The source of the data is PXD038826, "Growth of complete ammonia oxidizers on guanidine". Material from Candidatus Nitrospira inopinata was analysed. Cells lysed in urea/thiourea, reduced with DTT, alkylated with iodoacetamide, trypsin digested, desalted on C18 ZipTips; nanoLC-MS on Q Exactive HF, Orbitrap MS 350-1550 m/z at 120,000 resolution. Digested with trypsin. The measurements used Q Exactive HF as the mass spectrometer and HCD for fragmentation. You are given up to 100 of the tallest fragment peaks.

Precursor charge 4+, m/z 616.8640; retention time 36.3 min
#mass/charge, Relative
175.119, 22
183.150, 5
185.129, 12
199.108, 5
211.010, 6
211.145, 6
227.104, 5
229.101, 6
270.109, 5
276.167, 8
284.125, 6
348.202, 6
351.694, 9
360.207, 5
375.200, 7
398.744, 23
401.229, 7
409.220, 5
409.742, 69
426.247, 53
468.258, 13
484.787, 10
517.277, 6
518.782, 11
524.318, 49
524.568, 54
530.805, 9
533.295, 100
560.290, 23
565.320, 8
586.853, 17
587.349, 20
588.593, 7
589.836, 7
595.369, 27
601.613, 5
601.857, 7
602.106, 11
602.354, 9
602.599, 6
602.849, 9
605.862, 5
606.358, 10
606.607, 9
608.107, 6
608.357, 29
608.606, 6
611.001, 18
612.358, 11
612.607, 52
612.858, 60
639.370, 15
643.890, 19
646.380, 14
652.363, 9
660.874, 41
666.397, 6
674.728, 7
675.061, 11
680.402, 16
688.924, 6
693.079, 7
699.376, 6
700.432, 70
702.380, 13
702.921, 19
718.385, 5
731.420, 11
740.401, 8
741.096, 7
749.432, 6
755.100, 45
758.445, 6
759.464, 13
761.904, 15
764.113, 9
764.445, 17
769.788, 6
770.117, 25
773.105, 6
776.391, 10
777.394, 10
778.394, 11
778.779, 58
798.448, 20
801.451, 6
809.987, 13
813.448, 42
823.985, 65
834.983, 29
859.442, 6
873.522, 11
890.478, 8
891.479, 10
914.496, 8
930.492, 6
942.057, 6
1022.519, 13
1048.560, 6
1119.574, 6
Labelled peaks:
* 175.119 = y_1
* 185.129 = b_2
* 270.109 = int PGD
* 351.694 = y_6-17(2+)
* 360.207 = y_6(2+)
* 398.744 = b_7(2+)
* 401.229 = y_7-17(2+)
* 409.220 = y_4-17
* 409.742 = y_7(2+)
* 426.247 = y_4
* 530.805 = y_9(2+)
* 533.295 = b_10(2+)
* 565.320 = y_5-17
* 587.349 = y_10(2+)
* 588.593 = y_21(4+)
* 589.836 = b_11(2+)
* 612.358 = parent-18(4+)
* 612.607 = parent-17(4+)
* 612.858 = parent-17(4+) isotope
* 643.890 = y_11(2+)
* 646.380 = b_12(2+)
* 680.402 = b_18(3+)
* 700.432 = y_12(2+)
* 702.380 = y_6-17
* 702.921 = b_13(2+)
* 749.432 = y_13-17(2+)
* 759.464 = b_14(2+)
* 764.113 = b_21(3+)
* 764.445 = b_21(3+) isotope
* 801.451 = y_7-17
* 823.985 = b_15(2+)
* 834.983 = y_15(2+)
* 873.522 = b_16(2+)
* 930.492 = y_8-17
* 942.057 = b_17(2+)
* 1048.560 = b_10-17
Ranked matches:
  IAADRLRPGDIILLEVHRPGPR (confidence 99%)
Mods: none; Formula: C109H186N36O29; Theoretical neutral mass: 2463.4186 Da; Precursor mass error: +3.3 ppm; Intensity explained: 49%; Bonds covered: 13 of 21; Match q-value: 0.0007; Protein match: Serine protease (NITINOP_1488, A0A0S4KRT8); Species: Candidatus Nitrospira